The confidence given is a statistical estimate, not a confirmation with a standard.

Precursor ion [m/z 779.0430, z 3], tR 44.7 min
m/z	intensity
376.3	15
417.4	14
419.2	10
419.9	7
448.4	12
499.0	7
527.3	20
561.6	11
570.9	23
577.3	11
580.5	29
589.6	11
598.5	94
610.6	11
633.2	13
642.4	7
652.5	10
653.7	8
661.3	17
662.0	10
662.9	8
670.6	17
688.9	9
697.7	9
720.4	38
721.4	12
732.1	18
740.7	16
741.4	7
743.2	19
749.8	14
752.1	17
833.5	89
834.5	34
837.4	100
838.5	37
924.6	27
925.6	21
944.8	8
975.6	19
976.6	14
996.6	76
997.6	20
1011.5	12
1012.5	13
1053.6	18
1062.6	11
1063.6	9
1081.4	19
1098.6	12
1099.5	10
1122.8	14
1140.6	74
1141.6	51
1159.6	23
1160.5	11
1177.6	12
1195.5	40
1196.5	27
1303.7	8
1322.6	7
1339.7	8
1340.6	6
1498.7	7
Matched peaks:
* 376.3 = b1
* 448.4 = y3
* 499.0 = b6^2+
* 577.3 = y4
* 598.5 = y10^2+
* 661.3 = y12-18^2+
* 670.6 = y12^2+
* 720.4 = b4
* 721.4 = b4 M+1
* 749.8 = b12^2+
* 752.1 = y13^2+
* 833.5 = b5
* 834.5 = b5 M+1
* 837.4 = y6
* 838.5 = y6 M+1
* 924.6 = y7
* 944.8 = b15^2+
* 996.6 = b6
* 997.6 = b6 M+1
* 1011.5 = y8
* 1053.6 = b7
* 1098.6 = y9
* 1099.5 = y9 M+1
* 1140.6 = b8
* 1141.6 = b8 M+1
* 1177.6 = y10-18
* 1195.5 = y10
* 1196.5 = y10 M+1
* 1322.6 = y12-17
* 1339.7 = y12
* 1340.6 = y12 M+1
* 1498.7 = b12
Leading candidate: (itraq8)-ASEQIYGSPSSSPYEC(cam)LR (confidence 99%)
Elemental formula: C93[13C]7H155N26[15N]O35S; Calculated monoisotopic mass: 2334.1105 Da; Error: -1.4 ppm; Precursor neutral mass: 2334.107 Da

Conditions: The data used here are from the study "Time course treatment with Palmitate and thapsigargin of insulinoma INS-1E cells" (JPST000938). Taxon: Rattus rattus. The proteins underwent trypsin digestion. The peptide ions were fragmented by CID; the mass spectrometer was LTQ Orbitrap Velos. Low-resolution MS/MS; allow 0.5 m/z on fragment masses.